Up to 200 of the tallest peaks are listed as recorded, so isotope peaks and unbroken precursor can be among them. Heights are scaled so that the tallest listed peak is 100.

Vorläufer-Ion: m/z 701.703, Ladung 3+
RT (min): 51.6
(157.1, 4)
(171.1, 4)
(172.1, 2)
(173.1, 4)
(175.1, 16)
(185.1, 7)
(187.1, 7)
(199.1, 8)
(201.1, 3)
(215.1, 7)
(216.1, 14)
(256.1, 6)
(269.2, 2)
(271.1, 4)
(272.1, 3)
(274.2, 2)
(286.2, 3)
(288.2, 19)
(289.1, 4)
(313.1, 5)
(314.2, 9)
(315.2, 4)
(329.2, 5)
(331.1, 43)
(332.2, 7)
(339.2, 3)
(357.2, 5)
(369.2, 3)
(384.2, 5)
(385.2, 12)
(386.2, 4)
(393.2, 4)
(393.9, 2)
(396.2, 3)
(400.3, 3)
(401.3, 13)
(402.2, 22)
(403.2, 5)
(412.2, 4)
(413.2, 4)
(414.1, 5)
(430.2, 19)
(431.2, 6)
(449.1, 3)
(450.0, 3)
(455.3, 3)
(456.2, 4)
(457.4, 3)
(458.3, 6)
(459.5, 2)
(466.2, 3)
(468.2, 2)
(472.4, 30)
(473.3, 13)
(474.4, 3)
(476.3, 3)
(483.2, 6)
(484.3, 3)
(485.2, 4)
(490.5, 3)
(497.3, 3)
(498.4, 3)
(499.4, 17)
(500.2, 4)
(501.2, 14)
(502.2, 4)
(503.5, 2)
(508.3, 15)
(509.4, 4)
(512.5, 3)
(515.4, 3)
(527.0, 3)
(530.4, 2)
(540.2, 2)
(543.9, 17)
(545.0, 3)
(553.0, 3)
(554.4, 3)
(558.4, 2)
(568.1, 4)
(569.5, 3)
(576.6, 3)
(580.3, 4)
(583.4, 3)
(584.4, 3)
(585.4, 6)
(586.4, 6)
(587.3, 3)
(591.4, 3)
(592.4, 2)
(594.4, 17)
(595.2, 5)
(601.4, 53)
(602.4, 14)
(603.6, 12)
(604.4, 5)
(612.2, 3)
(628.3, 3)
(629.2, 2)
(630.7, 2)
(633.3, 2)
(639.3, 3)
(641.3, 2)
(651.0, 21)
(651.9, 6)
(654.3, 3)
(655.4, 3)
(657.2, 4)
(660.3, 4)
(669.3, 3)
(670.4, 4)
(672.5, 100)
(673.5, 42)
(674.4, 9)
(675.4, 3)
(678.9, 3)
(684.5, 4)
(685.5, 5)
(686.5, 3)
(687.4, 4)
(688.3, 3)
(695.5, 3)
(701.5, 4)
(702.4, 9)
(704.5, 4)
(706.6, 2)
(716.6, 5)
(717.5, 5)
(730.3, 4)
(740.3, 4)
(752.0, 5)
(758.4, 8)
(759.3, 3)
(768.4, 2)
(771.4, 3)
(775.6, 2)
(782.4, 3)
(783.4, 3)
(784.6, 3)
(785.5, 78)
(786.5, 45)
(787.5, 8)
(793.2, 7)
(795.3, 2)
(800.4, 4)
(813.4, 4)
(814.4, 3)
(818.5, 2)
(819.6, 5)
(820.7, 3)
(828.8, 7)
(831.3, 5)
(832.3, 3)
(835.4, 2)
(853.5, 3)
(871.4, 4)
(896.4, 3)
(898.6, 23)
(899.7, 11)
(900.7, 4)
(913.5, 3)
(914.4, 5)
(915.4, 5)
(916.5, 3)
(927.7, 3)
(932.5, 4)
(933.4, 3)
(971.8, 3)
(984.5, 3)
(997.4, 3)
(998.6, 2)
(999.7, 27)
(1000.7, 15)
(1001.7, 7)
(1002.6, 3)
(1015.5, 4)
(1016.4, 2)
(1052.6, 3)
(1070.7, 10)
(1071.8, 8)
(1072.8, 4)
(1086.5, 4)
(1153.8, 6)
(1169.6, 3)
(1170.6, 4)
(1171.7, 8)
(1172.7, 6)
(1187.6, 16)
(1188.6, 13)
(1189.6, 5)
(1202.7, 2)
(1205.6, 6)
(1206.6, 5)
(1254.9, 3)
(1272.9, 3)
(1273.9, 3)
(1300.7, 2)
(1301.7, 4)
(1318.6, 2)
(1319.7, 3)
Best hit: TNDVAGDGTTTATLLAQ[+0.9840]AIIR, 0.90
Modified residues: deamidation on Q17 | Calculated mass: 2102.0855 Da | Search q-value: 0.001 | Protein: Chaperonin GroEL (groEL, B8I5W0) | Location: 80-100 | Precursor neutral mass: 2102.087 Da | Order taken from the database: T1-N2, G6-G8
Ion assignments:
175.1 y1
199.1 b2-NH3
216.1 b2
288.2 y2
314.2 b3-NH3
331.1 b3
401.3 y3
402.2 a4
430.2 b4
431.2 b4 13C
472.4 y4
473.3 y4 13C
501.2 b5
502.2 b5 13C
508.3 b11-H2O^2+
543.9 b12-H2O^2+
594.4 b13-H2O^2+
601.4 y5
602.4 y5 13C
651.0 b14-H2O^2+
672.5 y6
673.5 y6 13C
730.3 b8
785.5 y7
786.5 y7 13C
831.3 b9
832.3 b9 13C
898.6 y8
899.7 y8 13C
932.5 b10
933.4 b10 13C
999.7 y9
1000.7 y9 13C
1070.7 y10
1071.8 y10 13C
1171.7 y11
1172.7 y11 13C
1187.6 b13-H2O
1188.6 b13-H2O 13C
1205.6 b13
1206.6 b13 13C
1272.9 y12
1318.6 b14

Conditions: Experimental condition: organism: Ruminiclostridium cellulolyticum + Desulfovibrio vulgaris + Methanospirillum hungatei + Methanosaeta concilii; strain: H10 + Hildenborough + JF-1 + GP6; material: cells (quad-culture cell pellet); medium: modified VM medium with 10 g/L cellulose. Peptides were generated by digestion with trypsin. Spectra were acquired by HCD fragmentation; the instrument was LTQ Orbitrap Elite. MS2 resolution: low (0.5 m/z tolerance).